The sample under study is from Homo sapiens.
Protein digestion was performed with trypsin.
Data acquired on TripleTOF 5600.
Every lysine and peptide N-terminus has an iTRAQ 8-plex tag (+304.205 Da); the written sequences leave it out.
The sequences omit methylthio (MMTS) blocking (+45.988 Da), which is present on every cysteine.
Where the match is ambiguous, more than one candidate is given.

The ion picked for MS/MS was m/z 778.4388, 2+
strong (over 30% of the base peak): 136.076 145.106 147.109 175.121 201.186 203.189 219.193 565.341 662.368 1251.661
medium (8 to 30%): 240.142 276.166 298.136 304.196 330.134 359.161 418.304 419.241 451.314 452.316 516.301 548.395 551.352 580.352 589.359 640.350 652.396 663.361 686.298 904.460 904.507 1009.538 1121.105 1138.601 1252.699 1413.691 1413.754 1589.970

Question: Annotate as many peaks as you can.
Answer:
y1 175.12
y5 652.40
y8 1009.54
y9 1138.60
b1 418.30
b3 662.37
b5 904.51

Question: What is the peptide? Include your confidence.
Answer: LEDLEVIQHR, probability 98%

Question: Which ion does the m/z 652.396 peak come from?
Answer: The peak at m/z 652.396 belongs to y5, i.e. the last 5 residues (VIQHR), charge 1+.

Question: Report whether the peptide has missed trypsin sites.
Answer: There are none.

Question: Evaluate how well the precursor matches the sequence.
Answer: Using the theoretical m/z of 778.4409, one obtains an error of -2.7 ppm.